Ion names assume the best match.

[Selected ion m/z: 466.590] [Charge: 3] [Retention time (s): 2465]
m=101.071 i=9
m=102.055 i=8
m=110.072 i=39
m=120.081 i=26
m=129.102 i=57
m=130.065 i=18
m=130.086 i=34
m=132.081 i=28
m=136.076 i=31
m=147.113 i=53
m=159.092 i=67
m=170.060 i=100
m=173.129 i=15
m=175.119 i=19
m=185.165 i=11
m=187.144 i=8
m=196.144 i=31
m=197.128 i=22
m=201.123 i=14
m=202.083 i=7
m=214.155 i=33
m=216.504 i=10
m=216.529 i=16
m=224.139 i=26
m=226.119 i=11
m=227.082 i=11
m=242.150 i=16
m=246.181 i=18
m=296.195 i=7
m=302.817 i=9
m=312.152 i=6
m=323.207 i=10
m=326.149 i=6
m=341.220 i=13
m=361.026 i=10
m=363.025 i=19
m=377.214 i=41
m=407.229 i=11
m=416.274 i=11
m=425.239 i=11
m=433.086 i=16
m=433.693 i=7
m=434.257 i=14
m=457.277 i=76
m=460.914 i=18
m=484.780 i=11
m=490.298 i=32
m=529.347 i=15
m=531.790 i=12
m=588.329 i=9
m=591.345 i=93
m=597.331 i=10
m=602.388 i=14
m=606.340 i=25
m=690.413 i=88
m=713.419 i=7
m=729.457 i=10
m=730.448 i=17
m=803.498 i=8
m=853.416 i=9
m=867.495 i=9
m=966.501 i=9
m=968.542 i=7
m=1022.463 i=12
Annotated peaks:
147.113 y1+ +K
246.181 y2+ +V
602.388 y6+
730.448 y7+ +Q
867.495 y8+ +H
434.257 y8++
968.542 y9+ +T
484.780 y9++
606.340 y12++ +GSV
129.102 y1-H2O+
130.086 y1-NH3+
713.419 y7-NH3+
597.331 y12-H2O++
433.693 b8-NH3++
1022.463 b10-NH3+
460.914 precursor-NH3+++
101.071 imm Q
110.072 imm H
159.092 imm W
Proposed sequence: WGSVTHQSVGLVK, 99%
Formula: C63H100N18O18 | Calculated monoisotopic mass: 1396.7463 Da | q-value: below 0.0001 | Measured neutral mass: 1396.748 Da
Probably mixed in: QLVTITTR, 2+, precursor 466.28. Ions: y1+ 175.119, b2+ 242.150, b3+ 341.220, y3+ 377.214, y4+ 490.298, y5+ 591.345, y6+ 690.413, y7+ 803.498

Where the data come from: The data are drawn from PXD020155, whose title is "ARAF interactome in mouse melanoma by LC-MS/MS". Biological source: Mus musculus. Recorded for this sample: strain: NRAS-mutated mouse melanoma cells; material: cultured melanoma cells; medium: HAM F-12 with 10% fetal bovine serum; extract: anti-ARAF immunoprecipitation, on-bead tryptic digest. Digestion was done with trypsin. MS instrument: Q Exactive HF-X | fragmentation: HCD.